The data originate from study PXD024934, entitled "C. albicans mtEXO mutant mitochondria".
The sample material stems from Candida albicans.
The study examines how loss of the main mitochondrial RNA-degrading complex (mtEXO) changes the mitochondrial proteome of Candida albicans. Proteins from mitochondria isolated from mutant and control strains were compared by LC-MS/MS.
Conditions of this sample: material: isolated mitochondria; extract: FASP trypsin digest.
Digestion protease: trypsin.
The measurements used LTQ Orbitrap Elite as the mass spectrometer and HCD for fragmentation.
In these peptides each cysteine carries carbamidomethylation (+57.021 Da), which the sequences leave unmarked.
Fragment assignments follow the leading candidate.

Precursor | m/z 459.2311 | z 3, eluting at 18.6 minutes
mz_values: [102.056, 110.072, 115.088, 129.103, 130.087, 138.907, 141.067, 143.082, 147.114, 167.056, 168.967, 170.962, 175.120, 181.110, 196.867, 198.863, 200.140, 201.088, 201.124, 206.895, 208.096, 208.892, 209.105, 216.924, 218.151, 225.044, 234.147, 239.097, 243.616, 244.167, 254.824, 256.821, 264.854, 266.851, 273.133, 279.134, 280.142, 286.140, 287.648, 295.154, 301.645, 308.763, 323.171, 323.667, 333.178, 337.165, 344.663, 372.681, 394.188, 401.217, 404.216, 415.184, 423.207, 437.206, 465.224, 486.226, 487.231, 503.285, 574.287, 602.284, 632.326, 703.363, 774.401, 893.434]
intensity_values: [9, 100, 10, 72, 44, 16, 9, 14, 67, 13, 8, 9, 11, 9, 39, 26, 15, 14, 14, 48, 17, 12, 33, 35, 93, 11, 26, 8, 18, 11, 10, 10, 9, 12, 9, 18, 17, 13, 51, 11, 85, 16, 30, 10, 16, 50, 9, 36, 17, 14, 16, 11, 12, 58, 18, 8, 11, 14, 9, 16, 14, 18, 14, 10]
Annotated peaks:
y1	147.114
y2	218.151
y3	333.178
y4	404.216
y5	503.285
y6	632.326
y7	703.363
y8	774.401
b5	394.188
b6	465.224
b7	602.284
b7^2	301.645
b8^2	337.165
b9^2	372.681
b10^2	437.206
y1-H2O	129.103
y1-NH3	130.087
y2-H2O	200.140
y2-NH3	201.124
a7	574.287
internal AA-CO	115.088
internal AA	143.082
internal AH-CO	181.110
internal AE	201.088
internal AH	209.105
internal AHA	280.142
internal VAD	286.140
internal EVAD	415.184
Imm-E	102.056
Imm-H	110.072
Ranking:
1. GGAHAAHAAEVADAK (near certain, 99%)
Modified residues: none
Molecular formula: C57H90N20O20
Calculated monoisotopic mass: 1374.6640 Da
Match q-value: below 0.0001
Species: Candida albicans
Residues the ladder does not order: G1-A5